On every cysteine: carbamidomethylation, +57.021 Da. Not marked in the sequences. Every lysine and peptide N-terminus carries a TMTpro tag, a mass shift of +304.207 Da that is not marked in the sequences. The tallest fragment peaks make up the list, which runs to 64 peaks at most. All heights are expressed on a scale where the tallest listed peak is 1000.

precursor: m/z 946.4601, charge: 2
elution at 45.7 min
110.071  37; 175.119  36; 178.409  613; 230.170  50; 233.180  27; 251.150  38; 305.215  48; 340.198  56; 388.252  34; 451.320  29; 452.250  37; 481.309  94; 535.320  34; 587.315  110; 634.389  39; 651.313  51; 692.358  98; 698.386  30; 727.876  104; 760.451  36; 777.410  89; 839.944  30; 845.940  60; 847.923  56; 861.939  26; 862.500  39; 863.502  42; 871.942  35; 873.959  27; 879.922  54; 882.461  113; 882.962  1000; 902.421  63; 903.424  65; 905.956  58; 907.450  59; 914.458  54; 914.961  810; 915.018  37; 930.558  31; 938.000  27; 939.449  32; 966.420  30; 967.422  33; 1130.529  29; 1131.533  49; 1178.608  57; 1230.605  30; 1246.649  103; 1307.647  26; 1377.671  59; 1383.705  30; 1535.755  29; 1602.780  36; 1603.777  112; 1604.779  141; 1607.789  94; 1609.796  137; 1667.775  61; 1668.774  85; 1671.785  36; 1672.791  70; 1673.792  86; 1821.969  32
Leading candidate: M(ox)FVLDEADEM(ox)LSR (probable)
Order not shown by the fragments: F2-V3, L4-D5, E6-D8, E9-S12
Ions assigned: y1 = 175.119; intact tag = 305.215; b1 = 452.250; b2-CH4SO = 535.320; y5-CH4SO = 587.315; b3-CH4SO = 634.389; y5 = 651.313; b3 = 698.386; b5-CH4SO = 862.500; b5-CH4SO isotope = 863.502; y8-CH4SO = 902.421; y8-CH4SO isotope = 903.424; precursor-CH4SO^2 = 914.458; y8 = 966.420; y8 isotope = 967.422; y10-CH4SO = 1130.529

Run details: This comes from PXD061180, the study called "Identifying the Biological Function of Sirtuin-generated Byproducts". Species sampled: Homo sapiens. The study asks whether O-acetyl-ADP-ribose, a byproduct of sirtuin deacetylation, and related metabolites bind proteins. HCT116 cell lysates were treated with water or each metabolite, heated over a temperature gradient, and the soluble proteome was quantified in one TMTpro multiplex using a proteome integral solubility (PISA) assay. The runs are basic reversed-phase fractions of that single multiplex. Experimental condition: strain: HCT116; material: cell lysate; extract: soluble fraction after 48-58 °C heat gradient; multiplexed treatments: water control, O-acetyl-ADP-ribose, ADP-ribose, nicotinamide, NAD, AMP (1 mM each). Enzyme used for proteolysis: trypsin. MS/MS on Orbitrap Fusion Lumos, fragmentation by HCD.